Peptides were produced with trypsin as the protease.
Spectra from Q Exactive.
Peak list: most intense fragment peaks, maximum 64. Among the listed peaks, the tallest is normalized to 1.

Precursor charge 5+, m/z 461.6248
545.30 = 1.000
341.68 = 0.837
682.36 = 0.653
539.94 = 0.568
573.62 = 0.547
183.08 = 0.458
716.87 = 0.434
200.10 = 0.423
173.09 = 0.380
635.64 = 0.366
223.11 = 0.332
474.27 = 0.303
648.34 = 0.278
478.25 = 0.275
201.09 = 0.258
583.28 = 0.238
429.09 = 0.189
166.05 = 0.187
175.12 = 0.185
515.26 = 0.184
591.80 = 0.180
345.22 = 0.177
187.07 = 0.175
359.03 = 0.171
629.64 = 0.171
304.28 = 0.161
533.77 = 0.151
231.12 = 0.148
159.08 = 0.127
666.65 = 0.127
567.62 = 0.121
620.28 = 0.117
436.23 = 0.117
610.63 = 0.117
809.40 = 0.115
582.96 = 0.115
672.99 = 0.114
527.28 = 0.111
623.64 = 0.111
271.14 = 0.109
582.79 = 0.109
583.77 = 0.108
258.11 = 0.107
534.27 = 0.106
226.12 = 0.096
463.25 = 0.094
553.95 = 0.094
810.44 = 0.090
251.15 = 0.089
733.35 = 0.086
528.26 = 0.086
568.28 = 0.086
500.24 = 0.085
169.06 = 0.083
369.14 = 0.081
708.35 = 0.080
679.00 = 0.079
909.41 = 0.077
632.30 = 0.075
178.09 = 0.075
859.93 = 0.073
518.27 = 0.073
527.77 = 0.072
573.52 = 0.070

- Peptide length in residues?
  Its length is 21 residues.

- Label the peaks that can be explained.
  175.12 is y1 +R; 345.22 is y3 +VA; 474.27 is y4 +E; 545.30 is y5 +A; 682.36 is y6 +H; 341.68 is y6++; 527.28 is y9++ +ENK; 591.80 is y10++ +E; 648.34 is y11++ +L; 716.87 is y12++ +H; 478.25 is y12+++; 809.40 is y14++ +GQ; 539.94 is y14+++; 859.93 is y15++ +T; 573.62 is y15+++; 635.64 is y17+++ +GE; 200.10 is b2 +AQ; 271.14 is b3 +A; 518.27 is y9-H2O++; 582.79 is y10-H2O++; 583.28 is y10-NH3++; 708.35 is y12-NH3++; 183.08 is b2-NH3; 159.08 is internal-TG; 169.06 is internal-EG-H2O; 173.09 is internal-AE-CO; 187.07 is internal-EG; 201.09 is internal-AE; 251.15 is internal-HL; 258.11 is internal-AEG; 436.23 is internal-GQHL

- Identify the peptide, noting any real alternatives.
  AQAEGETGQHLEENKHAEVAR
Assignment confidence: 99%

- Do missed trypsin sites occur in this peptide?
  Missed after K15; count 1.

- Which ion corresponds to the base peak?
  The peak at m/z 545.30 is assigned to y5, which represents the last 5 residues (AEVAR), charge 1+.